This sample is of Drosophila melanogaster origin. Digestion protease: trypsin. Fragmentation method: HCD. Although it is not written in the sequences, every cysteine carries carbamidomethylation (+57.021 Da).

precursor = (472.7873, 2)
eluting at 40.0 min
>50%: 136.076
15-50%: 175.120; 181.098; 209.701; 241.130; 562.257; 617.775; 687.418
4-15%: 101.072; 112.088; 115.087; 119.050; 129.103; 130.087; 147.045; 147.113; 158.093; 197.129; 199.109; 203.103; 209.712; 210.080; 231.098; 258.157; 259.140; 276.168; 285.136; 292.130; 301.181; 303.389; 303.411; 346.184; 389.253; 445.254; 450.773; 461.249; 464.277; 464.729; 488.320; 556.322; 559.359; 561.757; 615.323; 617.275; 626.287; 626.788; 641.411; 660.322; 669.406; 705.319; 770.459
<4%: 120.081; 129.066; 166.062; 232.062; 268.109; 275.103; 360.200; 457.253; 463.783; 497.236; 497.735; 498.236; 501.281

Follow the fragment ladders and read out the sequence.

A neutral mass of 943.560 Da follows from the precursor at m/z 472.7873 with charge 2+.

y series, read from the C-terminus, beginning at water plus a proton (19.018):
y1 175.120: +156.102 = R
y2 276.168: +101.048 = T
y3 389.253: +113.085 = L/I
y4 488.320: +99.067 = V
y5 559.359: +71.039 = A
y6 687.418: +128.059 = Q
Remainder from the last y ion to MH+: 257.15 = possibly E + K, or R + T (order not shown)

Here is the b series, read from the N-terminus and starting from a proton (1.007):
b2 258.157: +257.150 = possibly E + K, or R + T (order not shown)
b4 457.253: +199.096 = possibly A + Q (order not shown)
b5 556.322: +99.069 = V
b6 669.406: +113.084 = L/I
b7 770.459: +101.053 = T
Delta (MH+ - H2O - last b): 156.10 = R

Putting the steps together: [257.150 Da]QAVLTR. This is not a full sequence. L = Leu or Ile.

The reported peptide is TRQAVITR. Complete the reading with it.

- TR: calculated 257.149, observed 257.150
Calculated mass 943.556 Da; observed 943.560 Da.

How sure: confident, 99%
Peak identities:
ion	m/z
y1	175.120
y2	276.168
y3	389.253
y4	488.320
y5	559.359
y6	687.418
b2	258.157
b4	457.253
b5	556.322
b6	669.406
b7	770.459
y1-NH3	158.093
y2-NH3	259.140
b2-NH3	241.130
a6	641.411
parent-H2O²⁺	463.783
parent-NH3²⁺	464.277
Q immonium	101.072
R-NH3 immonium	112.088